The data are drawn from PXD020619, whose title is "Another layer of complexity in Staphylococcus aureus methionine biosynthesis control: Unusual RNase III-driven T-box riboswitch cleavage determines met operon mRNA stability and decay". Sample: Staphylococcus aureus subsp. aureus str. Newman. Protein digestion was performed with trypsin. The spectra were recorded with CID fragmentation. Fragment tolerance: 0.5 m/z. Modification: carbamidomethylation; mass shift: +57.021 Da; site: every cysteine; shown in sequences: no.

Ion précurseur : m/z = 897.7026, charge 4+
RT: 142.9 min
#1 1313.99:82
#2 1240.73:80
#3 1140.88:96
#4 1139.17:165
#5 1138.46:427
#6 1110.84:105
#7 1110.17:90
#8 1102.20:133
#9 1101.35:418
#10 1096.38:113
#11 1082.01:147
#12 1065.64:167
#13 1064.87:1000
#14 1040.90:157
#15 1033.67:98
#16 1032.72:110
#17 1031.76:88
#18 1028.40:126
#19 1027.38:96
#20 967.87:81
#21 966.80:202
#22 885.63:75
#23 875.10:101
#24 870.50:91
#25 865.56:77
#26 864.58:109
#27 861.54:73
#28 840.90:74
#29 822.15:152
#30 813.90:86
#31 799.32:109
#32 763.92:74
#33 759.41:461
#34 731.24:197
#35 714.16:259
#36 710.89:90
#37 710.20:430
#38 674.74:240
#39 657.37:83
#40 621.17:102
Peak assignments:
1240.73	y12
799.32	y16^2+
864.58	y17^2+ +M
966.80	y19^2+ +FG
1064.87	y21^2+ +PV
710.20	y21^3+
1138.46	y22^2+ +F
759.41	y22^3+
657.37	b11^2+
1082.01	b19^2+
1110.17	b20^2+ +G
1101.35	b20-H2O^2+
Candidates, best first: {"VREILDLPDYVFPVFGMAVGEPADDENGAAKPR": "90%"}
Mods: none
Elemental formula: C161H247N41O50S
Theoretical neutral mass: 3586.7766 Da
Explained intensity: 52%
Bonds covered: 8 of 32
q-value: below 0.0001
Protein match: NADPH-dependent oxidoreductase (nfrA, Q99WJ6)
Position in protein: 145-177
Taxon: Staphylococcus aureus
Precursor neutral mass: 3586.781 Da
Stretches of unproven order: V1-V11, P13-V14, F15-G16, A18-V19, P22-R33